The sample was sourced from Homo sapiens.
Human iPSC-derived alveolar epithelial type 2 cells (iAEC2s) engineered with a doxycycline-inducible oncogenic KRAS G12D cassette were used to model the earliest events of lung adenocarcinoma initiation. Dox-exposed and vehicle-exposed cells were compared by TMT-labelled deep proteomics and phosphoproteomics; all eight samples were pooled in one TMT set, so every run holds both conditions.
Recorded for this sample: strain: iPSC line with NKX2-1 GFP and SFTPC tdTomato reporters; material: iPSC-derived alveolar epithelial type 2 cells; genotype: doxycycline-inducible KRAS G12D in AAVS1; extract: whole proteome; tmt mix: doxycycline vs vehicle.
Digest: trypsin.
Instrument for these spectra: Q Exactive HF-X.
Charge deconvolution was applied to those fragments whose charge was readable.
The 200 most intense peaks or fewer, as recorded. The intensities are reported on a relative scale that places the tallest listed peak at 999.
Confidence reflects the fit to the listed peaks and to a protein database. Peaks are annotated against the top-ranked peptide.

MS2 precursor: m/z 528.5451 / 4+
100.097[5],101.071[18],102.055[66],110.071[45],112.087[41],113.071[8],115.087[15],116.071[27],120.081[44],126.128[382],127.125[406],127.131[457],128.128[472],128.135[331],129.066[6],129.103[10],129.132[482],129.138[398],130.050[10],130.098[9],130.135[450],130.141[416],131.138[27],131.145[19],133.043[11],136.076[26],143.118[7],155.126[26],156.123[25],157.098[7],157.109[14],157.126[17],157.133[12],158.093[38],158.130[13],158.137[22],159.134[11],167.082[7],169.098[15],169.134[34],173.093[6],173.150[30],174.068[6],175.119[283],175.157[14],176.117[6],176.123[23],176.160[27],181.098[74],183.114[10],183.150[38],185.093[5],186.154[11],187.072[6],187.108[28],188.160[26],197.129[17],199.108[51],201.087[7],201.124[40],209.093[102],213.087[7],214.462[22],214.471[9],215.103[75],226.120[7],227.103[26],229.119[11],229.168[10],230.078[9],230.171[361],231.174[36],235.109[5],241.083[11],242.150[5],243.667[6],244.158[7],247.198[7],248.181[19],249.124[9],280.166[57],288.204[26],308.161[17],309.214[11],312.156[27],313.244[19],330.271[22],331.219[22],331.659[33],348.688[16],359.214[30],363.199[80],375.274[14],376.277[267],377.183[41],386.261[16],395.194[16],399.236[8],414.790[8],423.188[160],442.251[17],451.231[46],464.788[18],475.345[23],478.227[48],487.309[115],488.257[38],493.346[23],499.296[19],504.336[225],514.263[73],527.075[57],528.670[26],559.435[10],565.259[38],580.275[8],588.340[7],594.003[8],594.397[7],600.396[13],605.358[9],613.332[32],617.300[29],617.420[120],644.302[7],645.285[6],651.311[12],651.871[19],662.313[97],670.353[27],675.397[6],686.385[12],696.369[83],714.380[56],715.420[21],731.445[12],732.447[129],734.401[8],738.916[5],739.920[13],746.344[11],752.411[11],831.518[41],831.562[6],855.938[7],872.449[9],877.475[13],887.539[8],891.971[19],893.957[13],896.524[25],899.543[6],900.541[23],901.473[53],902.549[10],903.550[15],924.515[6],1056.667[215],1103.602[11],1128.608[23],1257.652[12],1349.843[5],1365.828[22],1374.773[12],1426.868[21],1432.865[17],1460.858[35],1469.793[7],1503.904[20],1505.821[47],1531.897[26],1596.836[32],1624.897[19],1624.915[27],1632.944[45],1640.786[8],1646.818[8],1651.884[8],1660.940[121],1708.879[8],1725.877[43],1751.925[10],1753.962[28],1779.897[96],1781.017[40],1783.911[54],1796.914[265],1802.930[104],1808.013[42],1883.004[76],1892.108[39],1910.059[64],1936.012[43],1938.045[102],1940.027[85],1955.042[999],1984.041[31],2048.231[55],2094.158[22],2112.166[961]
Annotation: [(175.119, "y1"), (451.231, "y3"), (226.120, "y3²⁺"), (580.275, "y4"), (651.311, "y5"), (1365.828, "y7"), (359.214, "b1"), (488.257, "b2"), (617.300, "b3"), (746.344, "b4"), (1103.602, "b5"), (1460.858, "b6"), (1531.897, "b7"), (1660.940, "b8"), (1808.013, "b9"), (157.109, "y1-H2O"), (158.093, "y1-NH3"), (331.219, "a1"), (1432.865, "a6"), (1503.904, "a7"), (1632.944, "a8"), (102.055, "imm(E)"), (112.087, "imm(R-NH3)"), (120.081, "imm(F)"), (230.171, "cleaved tag"), (126.128, "reporter"), (127.125, "reporter"), (127.131, "reporter"), (128.128, "reporter"), (128.135, "reporter"), (129.132, "reporter"), (129.138, "reporter"), (130.135, "reporter"), (130.141, "reporter"), (131.138, "reporter"), (131.145, "reporter"), (176.123, "y1+i"), (231.174, "cleaved tag+i")]
Top hit: (+229.16)-EEEEK(+229.16)K(+229.16)AEFER (confidence 0.90)
Modified residues: a TMT 6/10/11-plex tag on the N-terminus, a TMT 6/10/11-plex tag on K5 and a TMT 6/10/11-plex tag on K6; Formula: C84[13C]12H154N19[15N]3O30; Calculated mass: 2110.1515 Da; Matched intensity: 42%; Bond coverage: 10 of 10; From protein: Arginine and glutamate-rich protein 1 (ARGLU1, Q9NWB6); Position in protein: 102-112; Organism: Homo sapiens; Neutral mass: 2110.151 Da; Order not shown by the fragments: none